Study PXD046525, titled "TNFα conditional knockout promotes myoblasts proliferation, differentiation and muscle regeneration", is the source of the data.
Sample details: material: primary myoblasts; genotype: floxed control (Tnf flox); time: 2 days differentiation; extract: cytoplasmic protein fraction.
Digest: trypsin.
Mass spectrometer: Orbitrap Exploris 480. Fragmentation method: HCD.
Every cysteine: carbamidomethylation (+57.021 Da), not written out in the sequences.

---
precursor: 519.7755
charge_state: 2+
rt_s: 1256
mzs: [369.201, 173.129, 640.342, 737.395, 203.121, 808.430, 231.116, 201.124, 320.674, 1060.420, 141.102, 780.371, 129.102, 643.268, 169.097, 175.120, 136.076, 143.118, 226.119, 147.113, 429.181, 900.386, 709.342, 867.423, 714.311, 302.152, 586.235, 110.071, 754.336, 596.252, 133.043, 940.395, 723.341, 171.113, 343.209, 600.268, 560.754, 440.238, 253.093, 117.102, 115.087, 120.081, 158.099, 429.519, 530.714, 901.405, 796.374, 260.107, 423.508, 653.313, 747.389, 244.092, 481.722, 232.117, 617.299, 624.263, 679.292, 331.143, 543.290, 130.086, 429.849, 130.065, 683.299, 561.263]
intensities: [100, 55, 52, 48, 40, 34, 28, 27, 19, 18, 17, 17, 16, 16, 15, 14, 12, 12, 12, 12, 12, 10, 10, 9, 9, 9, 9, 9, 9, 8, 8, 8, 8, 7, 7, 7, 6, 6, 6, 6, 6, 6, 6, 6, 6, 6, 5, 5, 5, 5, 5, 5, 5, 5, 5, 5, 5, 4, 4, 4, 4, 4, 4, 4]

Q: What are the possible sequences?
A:
#1 MVAPPAEPAR (secure, 99%)

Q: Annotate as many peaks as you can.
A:
y1 +R 175.12
y3 +PA 343.21
y5 +AE 543.29
y6 +P 640.34
y6^2+ 320.67
y7 +P 737.40
y7^2+ 369.20
y8 +A 808.43
b2 +MV 231.12
b3 +A 302.15
a2 203.12
internal AP-28 141.10
internal VA-28 143.12
internal AP 169.10
internal VA 171.11
Further peaks fit a co-eluting peptide: SIAPQCWNCGHAR (3+, m/z 519.57): b2 201.12, y4 440.24, y5 600.27, y6 714.31, y7 900.39, y8 1060.42